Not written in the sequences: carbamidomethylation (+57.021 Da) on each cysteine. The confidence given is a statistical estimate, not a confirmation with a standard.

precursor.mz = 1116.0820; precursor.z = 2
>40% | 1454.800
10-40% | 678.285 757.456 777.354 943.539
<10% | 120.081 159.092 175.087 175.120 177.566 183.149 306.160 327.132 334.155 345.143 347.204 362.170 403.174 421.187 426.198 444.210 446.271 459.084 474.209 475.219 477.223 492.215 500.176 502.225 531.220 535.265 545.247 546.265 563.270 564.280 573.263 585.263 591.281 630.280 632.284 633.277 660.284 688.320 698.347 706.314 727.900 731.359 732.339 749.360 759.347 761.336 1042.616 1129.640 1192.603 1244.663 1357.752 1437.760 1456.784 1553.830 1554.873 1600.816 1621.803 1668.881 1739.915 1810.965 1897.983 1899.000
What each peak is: 175.12 [y(1)+ +R] | 347.20 [y(3)+ +TA] | 446.27 [y(4)+ +V] | 757.46 [y(7)+ +PTI] | 943.54 [y(8)+ +W] | 1042.62 [y(9)+ +V] | 1129.64 [y(10)+ +S] | 1244.66 [y(11)+ +D] | 1357.75 [y(12)+ +I] | 1454.80 [y(13)+ +P] | 727.90 [y(13)++] | 1668.88 [y(15)+ +DV] | 1739.92 [y(16)+ +A] | 1810.97 [y(17)+ +A] | 1897.98 [y(18)+ +S] | 334.16 [b(2)+ +FW] | 421.19 [b(3)+ +S] | 492.22 [b(4)+ +A] | 563.27 [b(5)+ +A] | 678.29 [b(6)+ +D] | 777.35 [b(7)+ +V] | 1437.76 [y(13)-NH3+] | 403.17 [b(3)-H2O+] | 474.21 [b(4)-H2O+] | 545.25 [b(5)-H2O+] | 660.28 [b(6)-H2O+] | 759.35 [b(7)-H2O+] | 306.16 [a(2)+] | 535.27 [a(5)+] | 749.36 [a(7)+] | 698.35 [PIDSVW internal] | 120.08 [imm F] | 159.09 [imm W] | 1899.00 [y(18)+ isotope]
Leading candidate: FWSAADVPIDSVWPTIVTAR (prob. 0.99)
PTMs: none; Monoisotopic mass: 2230.1423 Da; Mass error: +3.2 ppm; Matched intensity: 75%; Backbone bonds with an ion: 15 of 19; Species: Rhizobium johnstonii; Stretches of unproven order: F1-W2, P14-I16, T18-A19

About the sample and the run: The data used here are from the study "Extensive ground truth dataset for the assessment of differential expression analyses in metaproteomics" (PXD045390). Proteolytic enzyme: trypsin. Instrument: Orbitrap Exploris 480, HCD.